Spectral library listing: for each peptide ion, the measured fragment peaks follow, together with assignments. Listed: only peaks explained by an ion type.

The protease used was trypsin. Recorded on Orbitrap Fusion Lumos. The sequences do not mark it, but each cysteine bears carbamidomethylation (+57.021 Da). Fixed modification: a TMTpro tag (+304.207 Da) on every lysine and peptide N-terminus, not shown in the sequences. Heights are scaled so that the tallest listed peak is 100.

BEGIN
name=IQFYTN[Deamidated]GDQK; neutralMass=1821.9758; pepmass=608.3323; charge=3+
peak|Product m/z|Intensity|Ion
1|451.320|100|y1
2|546.357|85|b2
3|693.425|77|b3
4|418.298|44|b1
5|136.075|41|Imm-Y
6|562.351|27|y2-NH3
7|305.214|22|whole tag
8|579.375|21|y2
9|665.428|20|a3
10|751.428|15|y4
11|856.487|14|b4
12|866.455|12|y5
13|281.680|9|y2-NH3++
14|828.496|9|a4
15|390.303|8|a1
16|967.496|7|y6
17|518.362|6|a2
18|339.194|5|y3-NH3++
19|949.488|4|y6-H2O
20|676.398|4|b3-NH3
21|389.130|3|int(TN[Deamidated]GD)
END
Chance of being right: 0.98